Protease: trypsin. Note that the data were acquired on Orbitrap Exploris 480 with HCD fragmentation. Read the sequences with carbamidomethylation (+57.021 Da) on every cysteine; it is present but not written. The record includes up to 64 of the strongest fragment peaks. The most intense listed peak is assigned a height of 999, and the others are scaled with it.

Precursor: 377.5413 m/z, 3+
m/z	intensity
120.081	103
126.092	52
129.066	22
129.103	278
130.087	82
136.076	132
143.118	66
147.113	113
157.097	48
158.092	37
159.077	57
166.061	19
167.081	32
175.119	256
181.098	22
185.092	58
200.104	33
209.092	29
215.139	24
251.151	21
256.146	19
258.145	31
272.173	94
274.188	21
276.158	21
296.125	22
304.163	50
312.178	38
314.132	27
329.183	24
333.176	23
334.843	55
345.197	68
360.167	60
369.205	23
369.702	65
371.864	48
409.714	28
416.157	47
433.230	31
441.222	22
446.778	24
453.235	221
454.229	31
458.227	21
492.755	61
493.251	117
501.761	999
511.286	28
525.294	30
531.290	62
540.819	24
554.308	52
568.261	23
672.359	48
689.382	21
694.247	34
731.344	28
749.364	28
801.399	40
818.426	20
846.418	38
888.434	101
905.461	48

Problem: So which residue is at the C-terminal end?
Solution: Arginine, R.

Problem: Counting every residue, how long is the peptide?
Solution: The peptide is 9 residues long.

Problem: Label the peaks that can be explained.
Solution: 175.12 = y1 +R, 272.17 = y2 +P, 689.38 = y5 +FNR, 345.20 = y5++, 818.43 = y6 +E, 409.71 = y6++, 905.46 = y7 +S, 453.24 = y7++, 501.76 = y8++ +P, 334.84 = y8+++, 157.10 = b3++ +KPS, 158.09 = y1-NH3, 525.29 = y4-NH3, 672.36 = y5-NH3, 801.40 = y6-NH3, 888.43 = y7-NH3, 492.76 = y8-H2O++, 493.25 = y8-NH3++, 371.86 = precursor-NH3+++, 167.08 = int PS-H2O, 185.09 = int PS, 731.34 = int PSEFNR, 120.08 = immonium F

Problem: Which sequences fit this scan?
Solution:
#1 KPSEFNRPR, almost certain, 99%